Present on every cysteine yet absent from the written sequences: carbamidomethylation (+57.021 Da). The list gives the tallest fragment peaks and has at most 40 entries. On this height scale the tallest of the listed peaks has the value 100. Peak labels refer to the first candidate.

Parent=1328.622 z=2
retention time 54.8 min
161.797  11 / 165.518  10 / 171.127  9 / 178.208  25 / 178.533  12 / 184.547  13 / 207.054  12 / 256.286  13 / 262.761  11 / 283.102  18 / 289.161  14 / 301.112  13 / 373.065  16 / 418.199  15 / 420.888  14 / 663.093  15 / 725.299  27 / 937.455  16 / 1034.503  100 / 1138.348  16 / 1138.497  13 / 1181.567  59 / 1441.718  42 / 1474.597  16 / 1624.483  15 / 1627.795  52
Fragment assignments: y2 = 289.161; int DGQ = 301.112; y3 = 418.199; y5 = 725.299; y7 = 937.455; y8 = 1034.503; y9 = 1181.567; y11 = 1441.718; y12 = 1627.795
Peptide: EDGQVGTENVWLFFPLVFCENR (probable, 90%)
Mods: only the fixed ones
Matched intensity: 58%
Bond coverage: 8 of 21
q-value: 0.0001
Taxon: Flavobacterium johnsoniae
Neutral mass: 2655.229 Da
Order not fixed by the main ion series: E1-V10, L12-F13, L16-V17, F18-C19, N21-R22

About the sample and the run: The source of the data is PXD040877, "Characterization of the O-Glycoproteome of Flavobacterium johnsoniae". Derived from Flavobacterium johnsoniae UW101. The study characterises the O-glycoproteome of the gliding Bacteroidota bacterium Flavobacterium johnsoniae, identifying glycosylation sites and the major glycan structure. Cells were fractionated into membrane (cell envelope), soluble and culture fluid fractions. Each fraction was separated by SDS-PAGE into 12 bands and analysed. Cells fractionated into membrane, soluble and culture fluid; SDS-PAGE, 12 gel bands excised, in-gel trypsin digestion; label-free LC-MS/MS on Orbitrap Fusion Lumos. Experimental condition: strain: UW101; material: soluble fraction; extract: SDS-PAGE gel bands, trypsin digest. Digested with trypsin. Instrument for these spectra: Orbitrap Fusion Lumos.